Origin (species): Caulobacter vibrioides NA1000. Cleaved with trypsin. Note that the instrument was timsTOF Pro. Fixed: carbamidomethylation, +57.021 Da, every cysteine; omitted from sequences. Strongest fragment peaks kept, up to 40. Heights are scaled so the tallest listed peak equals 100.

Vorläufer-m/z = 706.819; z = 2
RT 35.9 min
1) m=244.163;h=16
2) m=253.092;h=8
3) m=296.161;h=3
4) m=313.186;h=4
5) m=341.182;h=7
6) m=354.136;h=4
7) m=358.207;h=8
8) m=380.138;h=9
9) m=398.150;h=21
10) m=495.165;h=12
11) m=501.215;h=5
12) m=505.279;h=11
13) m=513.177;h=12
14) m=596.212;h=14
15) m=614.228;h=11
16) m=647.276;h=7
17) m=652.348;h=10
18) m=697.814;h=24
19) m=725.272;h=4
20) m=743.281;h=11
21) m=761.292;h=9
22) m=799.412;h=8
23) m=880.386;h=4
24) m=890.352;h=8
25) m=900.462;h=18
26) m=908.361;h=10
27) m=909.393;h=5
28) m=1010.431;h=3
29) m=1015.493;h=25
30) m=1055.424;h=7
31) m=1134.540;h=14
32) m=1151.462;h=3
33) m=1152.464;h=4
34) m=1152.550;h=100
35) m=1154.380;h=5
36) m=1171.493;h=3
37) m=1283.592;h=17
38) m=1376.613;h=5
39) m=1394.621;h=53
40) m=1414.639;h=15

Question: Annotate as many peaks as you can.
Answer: 244.163 -> y2 | 358.207 -> y3 | 505.279 -> y4 | 652.348 -> y5 | 799.412 -> y6 | 900.462 -> y7 | 1015.493 -> y8 | 1152.550 -> y9 | 1283.592 -> y10 | 398.150 -> b3 | 513.177 -> b4 | 614.228 -> b5 | 761.292 -> b6 | 908.361 -> b7 | 1055.424 -> b8 | 341.182 -> y3-NH3 | 1134.540 -> y9-H2O | 380.138 -> b3-H2O | 495.165 -> b4-H2O | 596.212 -> b5-H2O | 743.281 -> b6-H2O | 890.352 -> b7-H2O | 1151.462 -> b9-H2O | 1152.464 -> b9-NH3 | 697.814 -> precursor-H2O^2 | 253.092 -> HD internal

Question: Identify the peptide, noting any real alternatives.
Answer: EMHDTFFFNPK - 99%